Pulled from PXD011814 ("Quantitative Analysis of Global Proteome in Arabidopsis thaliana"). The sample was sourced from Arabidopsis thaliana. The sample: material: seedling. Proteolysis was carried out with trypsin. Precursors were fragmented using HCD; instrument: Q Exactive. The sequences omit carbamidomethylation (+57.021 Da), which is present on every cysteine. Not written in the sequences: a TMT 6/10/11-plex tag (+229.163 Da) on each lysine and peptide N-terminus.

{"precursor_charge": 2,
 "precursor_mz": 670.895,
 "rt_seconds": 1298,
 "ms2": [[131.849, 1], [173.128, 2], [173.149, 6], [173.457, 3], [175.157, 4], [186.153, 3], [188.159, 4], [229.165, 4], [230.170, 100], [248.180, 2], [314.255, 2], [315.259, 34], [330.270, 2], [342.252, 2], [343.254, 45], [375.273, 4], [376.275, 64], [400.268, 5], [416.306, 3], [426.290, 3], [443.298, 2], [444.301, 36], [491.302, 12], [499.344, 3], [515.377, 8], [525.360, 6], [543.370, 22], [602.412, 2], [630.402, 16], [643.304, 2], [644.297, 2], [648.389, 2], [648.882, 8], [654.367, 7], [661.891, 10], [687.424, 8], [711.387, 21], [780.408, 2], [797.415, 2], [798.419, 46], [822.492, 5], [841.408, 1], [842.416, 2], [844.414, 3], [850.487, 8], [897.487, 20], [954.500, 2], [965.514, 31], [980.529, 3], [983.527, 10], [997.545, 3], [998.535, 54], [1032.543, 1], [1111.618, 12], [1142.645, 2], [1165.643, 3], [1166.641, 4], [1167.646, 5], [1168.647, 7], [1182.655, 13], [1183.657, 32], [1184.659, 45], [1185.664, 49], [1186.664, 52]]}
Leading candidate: ITVSGYDK
Est. probability: 99%
Close rivals: none in contention
Modifications: only the fixed ones
Assignments: 376.275 (y1+ +K), 491.302 (y2+ +D), 654.367 (y3+ +Y), 711.387 (y4+ +G), 798.419 (y5+ +S), 897.487 (y6+ +V), 998.535 (y7+ +T), 343.254 (b1+ +I), 444.301 (b2+ +T), 543.370 (b3+ +V), 630.402 (b4+ +S), 687.424 (b5+ +G), 850.487 (b6+ +Y), 965.514 (b7+ +D), 780.408 (y5-H2O+), 980.529 (y7-H2O+), 426.290 (b2-H2O+), 525.360 (b3-H2O+), 315.259 (a1+), 416.306 (a2+), 515.377 (a3+), 822.492 (a6+), 661.891 (precursor-H2O++), 230.170 (intact tag)